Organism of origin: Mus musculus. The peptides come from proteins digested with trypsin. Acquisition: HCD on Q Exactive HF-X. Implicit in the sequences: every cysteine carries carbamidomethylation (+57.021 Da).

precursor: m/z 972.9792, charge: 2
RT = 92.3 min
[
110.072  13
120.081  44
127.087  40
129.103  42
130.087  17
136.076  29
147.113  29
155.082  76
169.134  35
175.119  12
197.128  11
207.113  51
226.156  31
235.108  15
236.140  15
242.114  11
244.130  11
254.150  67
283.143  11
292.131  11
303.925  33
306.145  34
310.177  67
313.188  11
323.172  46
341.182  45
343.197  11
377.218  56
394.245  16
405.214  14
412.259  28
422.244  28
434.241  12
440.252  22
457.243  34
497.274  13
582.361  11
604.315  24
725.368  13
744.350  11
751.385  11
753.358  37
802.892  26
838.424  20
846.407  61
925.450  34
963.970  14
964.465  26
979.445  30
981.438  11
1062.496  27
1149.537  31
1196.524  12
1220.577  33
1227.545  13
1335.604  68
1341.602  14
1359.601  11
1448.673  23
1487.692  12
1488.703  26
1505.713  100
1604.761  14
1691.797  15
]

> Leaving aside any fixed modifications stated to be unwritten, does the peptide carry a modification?
None to report.

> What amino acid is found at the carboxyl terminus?
Lysine, K.

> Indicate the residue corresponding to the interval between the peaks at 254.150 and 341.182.
With a residue mass of 87.032, serine (S) matches the gap of 87.032.

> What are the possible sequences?
GPVSVGIDASHSSFFFYK
ID confidence: 0.99
Other candidates: nothing close

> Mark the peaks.
m/z 147.113: y1
m/z 310.177: y2
m/z 457.243: y3
m/z 604.315: y4
m/z 751.385: y5
m/z 838.424: y6
m/z 925.450: y7
m/z 1062.496: y8
m/z 1149.537: y9
m/z 1220.577: y10
m/z 1335.604: y11
m/z 1448.673: y12
m/z 1505.713: y13
m/z 753.358: y13++
m/z 1604.761: y14
m/z 802.892: y14++
m/z 1691.797: y15
m/z 846.407: y15++
m/z 155.082: b2
m/z 254.150: b3
m/z 341.182: b4
m/z 440.252: b5
m/z 497.274: b6
m/z 1488.703: b15
m/z 129.103: y1-H2O
m/z 130.087: y1-NH3
m/z 1487.692: y13-H2O
m/z 744.350: y13-H2O++
m/z 236.140: b3-H2O
m/z 323.172: b4-H2O
m/z 422.244: b5-H2O
m/z 127.087: a2
m/z 226.156: a3
m/z 313.188: a4
m/z 412.259: a5
m/z 963.970: p-H2O++
m/z 964.465: p-NH3++
m/z 169.134: int. PV-CO
m/z 197.128: int. PV
m/z 207.113: int. SF-CO
m/z 235.108: int. SF
m/z 244.130: int. SVG
m/z 343.197: int. VSVG
m/z 110.072: immonium H
m/z 120.081: immonium F
m/z 136.076: immonium Y